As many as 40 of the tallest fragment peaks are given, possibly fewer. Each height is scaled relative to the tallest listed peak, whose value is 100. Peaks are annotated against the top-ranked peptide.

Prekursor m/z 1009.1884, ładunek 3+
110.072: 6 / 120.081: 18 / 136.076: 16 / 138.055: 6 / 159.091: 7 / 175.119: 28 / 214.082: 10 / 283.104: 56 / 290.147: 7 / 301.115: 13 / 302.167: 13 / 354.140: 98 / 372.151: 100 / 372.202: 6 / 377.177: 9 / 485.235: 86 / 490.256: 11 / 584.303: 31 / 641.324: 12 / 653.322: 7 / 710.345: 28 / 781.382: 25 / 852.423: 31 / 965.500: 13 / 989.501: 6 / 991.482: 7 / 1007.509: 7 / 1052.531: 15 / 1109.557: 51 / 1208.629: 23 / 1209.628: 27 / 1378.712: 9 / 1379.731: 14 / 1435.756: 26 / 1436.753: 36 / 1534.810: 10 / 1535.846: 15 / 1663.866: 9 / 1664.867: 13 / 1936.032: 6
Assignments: 136.08 (imm Y), 175.12 (y(1)+), 214.08 (b(2)+), 283.10 (b(3)-H2O+), 290.15 (y(2)+), 301.12 (b(3)+), 354.14 (b(4)-H2O+), 372.15 (b(4)+), 377.18 (y(3)+), 485.24 (b(5)+), 490.26 (y(4)+), 584.30 (b(6)+), 641.32 (b(7)+), 653.32 (y(5)+), 710.35 (y(6)+), 781.38 (y(7)+), 852.42 (y(8)+), 965.50 (y(9)+), 1052.53 (y(10)+), 1109.56 (y(11)+), 1208.63 (y(12)+), 1209.63 (y(12)+ isotope), 1378.71 (y(14)+), 1435.76 (y(15)+), 1436.75 (y(15)+ isotope), 1534.81 (y(16)+), 1663.87 (y(17)+), 1664.87 (y(17)+ isotope)
First choice: (fo)-GQSALVGSSYISALEVGGLVGSIAAGYLSDR (fairly confident, 90%)
Modified residues: formylation on the N-terminus
Calculated mass: 3024.5404 Da
Cleavages seen: 22 of 30
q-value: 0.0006
Observed mass: 3024.543 Da
Residues whose order the peaks leave open: G1-Q2, S8-L14, G18-L19

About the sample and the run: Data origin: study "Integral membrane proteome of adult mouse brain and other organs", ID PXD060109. Species: Mus musculus. Peptides were generated by digestion with trypsin.